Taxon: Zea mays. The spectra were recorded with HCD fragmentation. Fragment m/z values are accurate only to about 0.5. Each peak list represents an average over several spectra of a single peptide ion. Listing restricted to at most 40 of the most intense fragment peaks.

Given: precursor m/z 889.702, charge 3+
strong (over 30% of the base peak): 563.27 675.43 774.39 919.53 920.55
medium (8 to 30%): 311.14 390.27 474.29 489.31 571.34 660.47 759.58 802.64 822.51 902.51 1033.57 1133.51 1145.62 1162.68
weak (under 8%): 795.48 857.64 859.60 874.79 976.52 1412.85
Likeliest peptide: [+42.0106]-MHHDPNPFDEGADENPFSNGGGGAR - 0.90
Mods: acetylation on the N-terminus; Formula: C111H155N35O41S; Cleavages seen: 10 of 24; Order taken from the database: M1-H2, H3-D4, P5-N6, P7-D9, E10-D13, S18-N19, G20-R25
Annotation: [(474.29, "y6"), (675.43, "y8"), (822.51, "y9"), (919.53, "y10"), (1033.57, "y11"), (1162.68, "y12"), (311.14, "b2"), (563.27, "b4"), (774.39, "b6"), (1133.51, "b9"), (874.79, "b15^2"), (571.34, "y7-NH3"), (902.51, "y10-NH3"), (660.47, "b11^2 or b5"), (1145.62, "y12-NH3 or b21-H2O^2"), (920.55, "y10 isotope")]